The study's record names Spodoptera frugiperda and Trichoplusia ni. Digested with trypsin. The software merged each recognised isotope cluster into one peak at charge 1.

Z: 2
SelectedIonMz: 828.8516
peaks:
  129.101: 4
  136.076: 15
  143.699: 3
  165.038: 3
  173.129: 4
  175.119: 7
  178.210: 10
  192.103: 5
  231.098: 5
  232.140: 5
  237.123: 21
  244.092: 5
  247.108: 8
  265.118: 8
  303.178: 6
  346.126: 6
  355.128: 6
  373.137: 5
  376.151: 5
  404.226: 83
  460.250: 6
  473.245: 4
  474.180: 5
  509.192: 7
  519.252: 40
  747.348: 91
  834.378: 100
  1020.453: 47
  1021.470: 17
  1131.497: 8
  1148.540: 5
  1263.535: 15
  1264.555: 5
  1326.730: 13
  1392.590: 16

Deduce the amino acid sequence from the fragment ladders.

The 2+ precursor at m/z 828.8516 corresponds to a neutral mass of 1655.689 Da.

The y ladder begins at 19.018 (water plus a proton) and is read from the C-terminus:
y1 175.119: +156.101 = R
y2 232.140: +57.021 = G
y3 303.178: +71.038 = A
y4 404.226: +101.048 = T
y5 519.252: +115.026 = maybe D
y7 747.348: +228.096 = a gap, perhaps D + L/I, or E + V, or M + P, or N + N
y8 834.378: +87.030 = S
y9 1020.453: +186.075 = W
y11 1263.535: +243.082 = a gap, perhaps D + Q, or E + N, or G + W
y12 1392.590: +129.055 = E
Gap from the last y ion to MH+: 264.11 = a gap, perhaps T + Y

We read the b series from the N-terminus, starting from a proton (1.007):
b2 265.118: +264.111 = a gap, perhaps T + Y
b4 509.192: +244.074 = a gap, perhaps D + E, or M(+15.99) + P

Given the precursor mass, the b ion at 509.192 and the y ion at 1263.535 break bonds that are 115.02 apart: D
Given the precursor mass, the b ion at 509.192 and the y ion at 1020.453 break bonds that are 128.06 apart: Q

So far the sequence reads [264.111]EDQWS[228.096][115.026]TAGR, with masses in place of the unread parts.

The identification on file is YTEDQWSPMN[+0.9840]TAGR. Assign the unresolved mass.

The gap of 264.111 is YT, calculated 264.111.
The gap of 228.096 is PM, calculated 228.093.
The gap of 115.026 is N[+0.9840], calculated 115.027.
Whole peptide: calculated 1655.689 Da, measured 1655.689.

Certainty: 99%
Fragment annotation: 136.076 Y immonium; 175.119 y1; 231.098 int. TE; 232.140 y2; 237.123 a2; 244.092 int. DQ; 247.108 b2-H2O; 265.118 b2; 303.178 y3; 346.126 int. TED; 355.128 int. EDQ-H2O; 373.137 int. EDQ; 376.151 b3-H2O; 404.226 y4; 474.180 int. TEDQ; 509.192 b4; 519.252 y5; 747.348 y7; 834.378 y8; 1020.453 y9; 1131.497 y10-NH3; 1263.535 y11; 1392.590 y12